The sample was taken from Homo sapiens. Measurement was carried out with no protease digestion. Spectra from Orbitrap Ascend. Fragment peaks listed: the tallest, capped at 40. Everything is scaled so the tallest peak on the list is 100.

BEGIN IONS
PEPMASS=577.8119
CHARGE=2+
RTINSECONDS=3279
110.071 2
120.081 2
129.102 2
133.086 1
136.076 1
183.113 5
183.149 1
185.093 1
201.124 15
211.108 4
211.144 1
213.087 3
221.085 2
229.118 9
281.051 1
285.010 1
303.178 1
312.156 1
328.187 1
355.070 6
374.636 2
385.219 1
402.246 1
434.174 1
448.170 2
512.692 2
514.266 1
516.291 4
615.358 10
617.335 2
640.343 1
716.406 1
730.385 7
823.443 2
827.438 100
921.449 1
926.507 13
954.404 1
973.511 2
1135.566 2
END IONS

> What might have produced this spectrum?
EVVPDVNVAGR
Probability: 99%
Next best: -

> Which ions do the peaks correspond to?
int(PD-CO) = 185.093; a2 = 201.124; b2-H2O = 211.108; int(PD) = 213.087; b2 = 229.118; y3 = 303.178; int(VPD) = 312.156; b3 = 328.187; y4-NH3 = 385.219; y4 = 402.246; y5 = 516.291; y6 = 615.358; y7 = 730.385; y8 = 827.438; y9 = 926.507

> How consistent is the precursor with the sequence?
With a calculated m/z of 577.8118, the error comes to +0.1 ppm.

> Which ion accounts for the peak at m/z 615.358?
The identity of the m/z 615.358 peak is y6: the last 6 residues (VNVAGR), charge 1+.

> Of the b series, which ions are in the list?
b2 and b3.